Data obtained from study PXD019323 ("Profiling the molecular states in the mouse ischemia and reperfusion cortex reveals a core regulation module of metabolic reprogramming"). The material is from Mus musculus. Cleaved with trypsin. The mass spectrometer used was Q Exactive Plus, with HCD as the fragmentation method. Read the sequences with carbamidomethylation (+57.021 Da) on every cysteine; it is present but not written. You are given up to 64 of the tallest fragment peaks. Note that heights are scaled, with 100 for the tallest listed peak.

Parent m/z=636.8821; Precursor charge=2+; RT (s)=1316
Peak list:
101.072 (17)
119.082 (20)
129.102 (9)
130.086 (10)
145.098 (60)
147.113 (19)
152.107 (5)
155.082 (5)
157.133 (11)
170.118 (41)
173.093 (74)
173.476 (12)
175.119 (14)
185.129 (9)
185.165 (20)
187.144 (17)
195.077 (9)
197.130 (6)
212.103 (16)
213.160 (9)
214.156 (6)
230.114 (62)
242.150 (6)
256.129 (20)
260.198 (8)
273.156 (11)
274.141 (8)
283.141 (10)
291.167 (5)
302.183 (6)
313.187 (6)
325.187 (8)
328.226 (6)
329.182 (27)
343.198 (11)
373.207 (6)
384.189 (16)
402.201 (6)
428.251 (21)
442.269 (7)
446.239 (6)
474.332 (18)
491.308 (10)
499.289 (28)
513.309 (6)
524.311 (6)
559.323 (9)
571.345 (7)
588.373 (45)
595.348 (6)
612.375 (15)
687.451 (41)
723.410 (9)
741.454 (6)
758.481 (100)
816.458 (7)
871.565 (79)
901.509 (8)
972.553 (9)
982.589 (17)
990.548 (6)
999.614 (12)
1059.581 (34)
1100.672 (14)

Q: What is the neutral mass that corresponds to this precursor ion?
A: Neutral mass = 2 × (m/z − 1.00728) = 1271.750 Da.

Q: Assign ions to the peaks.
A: 101.072 (Imm-Q); 129.102 (y1-H2O); 130.086 (y1-NH3); 145.098 (a2); 147.113 (y1); 155.082 (b2-H2O); 157.133 (internal LA-CO); 173.093 (b2); 185.129 (internal LA); 212.103 (internal TQ-H2O); 214.156 (internal QL-CO); 230.114 (internal TQ); 242.150 (internal QL); 256.129 (b3-H2O); 260.198 (y2); 274.141 (b3); 313.187 (internal QLA); 325.187 (internal TQL-H2O); 328.226 (internal K(hib)I); 329.182 (internal NK(hib)); 343.198 (internal TQL); 384.189 (b4-H2O); 402.201 (b4); 428.251 (internal VNK(hib)); 442.269 (internal NK(hib)I); 474.332 (y3); 499.289 (internal AVNK(hib)); 571.345 (y4-NH3); 588.373 (y4); 741.454 (y6-NH3); 758.481 (y6); 871.565 (y7); 982.589 (y8-NH3); 1100.672 (y9)

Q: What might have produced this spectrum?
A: TATQLAVNK(hib)IK (0.90)

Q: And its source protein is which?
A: T-complex protein 1 subunit eta (Cct7, P80313), residues 127 to 137.

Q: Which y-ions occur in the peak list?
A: y1, y2, y3, y4, y6, y7 and y9.

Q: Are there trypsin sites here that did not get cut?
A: Zero missed sites.